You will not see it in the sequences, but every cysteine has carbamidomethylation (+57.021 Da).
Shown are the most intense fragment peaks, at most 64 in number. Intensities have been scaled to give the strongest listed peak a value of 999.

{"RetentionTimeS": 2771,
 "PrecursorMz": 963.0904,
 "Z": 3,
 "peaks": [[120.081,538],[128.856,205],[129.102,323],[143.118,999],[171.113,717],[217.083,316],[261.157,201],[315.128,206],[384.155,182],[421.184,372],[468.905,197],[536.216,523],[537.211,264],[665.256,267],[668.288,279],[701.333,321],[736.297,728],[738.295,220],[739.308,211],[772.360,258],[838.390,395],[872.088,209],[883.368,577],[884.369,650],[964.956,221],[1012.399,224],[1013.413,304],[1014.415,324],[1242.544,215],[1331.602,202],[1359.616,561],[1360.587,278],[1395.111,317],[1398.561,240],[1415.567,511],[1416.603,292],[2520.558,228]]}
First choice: VAGCEAIHPGYGFLSENAEFAEDCNK selected as M+2
Posterior probability: 0.90
Modified residues: only the fixed ones
Calculated monoisotopic mass: 2884.2432 Da
Explained intensity: 61%
Stretches of unproven order: V1-A2, G3-I7, P9-F13, L14-A18, N25-K26
Fragment ions: 120.081 -> imm. F, 129.102 -> y1-H2O, 143.118 -> a2, 171.113 -> b2, 217.083 -> internal SE, 261.157 -> y2, 315.128 -> internal ENA, 421.184 -> y3, 536.216 -> y4, 665.256 -> y5, 701.333 -> b7, 736.297 -> y6, 838.390 -> b8, 883.368 -> y7, 884.369 -> y7 isotope, 1012.399 -> y8, 1359.616 -> b13

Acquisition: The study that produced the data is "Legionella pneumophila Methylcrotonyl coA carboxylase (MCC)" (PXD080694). Species in the dataset: Legionella pneumophila subsp. pneumophila and Legionella pneumophila subsp. pneumophila str. Philadelphia 1. Proteins were digested with trypsin. Instrument used: Orbitrap Exploris 240.